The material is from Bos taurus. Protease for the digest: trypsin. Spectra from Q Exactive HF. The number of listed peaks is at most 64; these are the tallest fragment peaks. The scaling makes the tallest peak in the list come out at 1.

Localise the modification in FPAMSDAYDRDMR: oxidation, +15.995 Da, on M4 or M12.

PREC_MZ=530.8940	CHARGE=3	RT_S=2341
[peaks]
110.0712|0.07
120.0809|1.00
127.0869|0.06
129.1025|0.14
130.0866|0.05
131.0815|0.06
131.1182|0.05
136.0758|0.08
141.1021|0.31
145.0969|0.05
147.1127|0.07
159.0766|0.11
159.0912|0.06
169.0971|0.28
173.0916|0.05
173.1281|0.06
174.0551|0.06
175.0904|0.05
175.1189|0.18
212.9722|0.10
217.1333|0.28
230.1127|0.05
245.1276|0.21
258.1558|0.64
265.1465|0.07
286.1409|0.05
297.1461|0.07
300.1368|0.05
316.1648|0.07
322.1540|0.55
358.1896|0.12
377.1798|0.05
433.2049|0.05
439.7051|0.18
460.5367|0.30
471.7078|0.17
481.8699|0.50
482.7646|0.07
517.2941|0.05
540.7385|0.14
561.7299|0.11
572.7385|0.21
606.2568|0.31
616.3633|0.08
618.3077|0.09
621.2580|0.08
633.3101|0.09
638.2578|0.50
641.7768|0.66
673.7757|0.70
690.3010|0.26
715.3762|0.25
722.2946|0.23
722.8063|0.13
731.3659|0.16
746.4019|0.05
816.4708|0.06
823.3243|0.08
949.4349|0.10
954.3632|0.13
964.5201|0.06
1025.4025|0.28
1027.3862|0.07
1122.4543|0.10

It is on M12, making the peptide FPAMSDAYDRDM[Oxidation]R. When tested against y2 at 322.1540, y7 2+ at 471.7078 and y9 2+ at 572.7385, the placement at M12 holds and the placement at M4 does not.

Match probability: 0.99
Ions assigned:
| m/z | ion |
|---|---|
| 120.0809 | immonium F |
| 673.7757 | y11 2+ |
| 641.7768 | y11-CH4SO 2+ |
| 258.1558 | y2-CH4SO |
| 322.1540 | y2 |
| 481.8699 | y12 3+ |
| 638.2578 | y10 2+ |
| 606.2568 | y10-CH4SO 2+ |
| 217.1333 | a2 |
| 690.3010 | y5-H2O |
| 572.7385 | y9 2+ |
| 245.1276 | b2 |
| 175.1189 | y1 |
| 471.7078 | y7 2+ |
| 540.7385 | y9-CH4SO 2+ |
| 136.0758 | immonium Y |
| 297.1461 | y4 2+ |
| 265.1465 | y4-CH4SO 2+ |
| 316.1648 | b3 |
| 300.1368 | internal PAM |